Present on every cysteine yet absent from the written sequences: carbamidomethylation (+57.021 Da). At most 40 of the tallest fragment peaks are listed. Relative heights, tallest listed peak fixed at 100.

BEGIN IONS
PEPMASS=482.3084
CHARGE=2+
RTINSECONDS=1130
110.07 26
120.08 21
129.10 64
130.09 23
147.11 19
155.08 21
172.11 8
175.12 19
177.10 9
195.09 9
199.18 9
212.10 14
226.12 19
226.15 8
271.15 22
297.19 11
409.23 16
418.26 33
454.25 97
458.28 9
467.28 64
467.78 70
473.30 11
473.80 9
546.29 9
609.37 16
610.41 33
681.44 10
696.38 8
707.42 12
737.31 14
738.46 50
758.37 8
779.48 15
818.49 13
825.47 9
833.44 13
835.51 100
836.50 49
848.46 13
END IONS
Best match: KPQKPIPR
Match confidence: almost certain, 98%
Chemical formula: C44H78N14O10 | Precursor error: -0.3 ppm | Explained intensity: 29% | Bonds covered: 4 of 7
Annotation: 175.12 -> y(1) | 610.41 -> y(5) | 738.46 -> y(6) | 835.51 -> y(7) | 418.26 -> y(7)(2+) | 226.15 -> b(2) | 297.19 -> y(5)-17(2+) | 818.49 -> y(7)-17 | 473.30 -> prec-18(2+) | 473.80 -> prec-17(2+)

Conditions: The material is from Homo sapiens. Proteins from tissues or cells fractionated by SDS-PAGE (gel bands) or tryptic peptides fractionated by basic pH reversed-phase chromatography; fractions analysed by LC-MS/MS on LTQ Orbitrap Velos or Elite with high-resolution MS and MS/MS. Conditions of this sample: clinical group: histologically normal; time: adult; material: urinary bladder; extract: basic reversed-phase peptide fractionation; method: basic reversed-phase fractionation, LTQ Orbitrap Elite; fraction: 21. The protein sample was treated with trypsin for digestion. Fragmentation technique: HCD.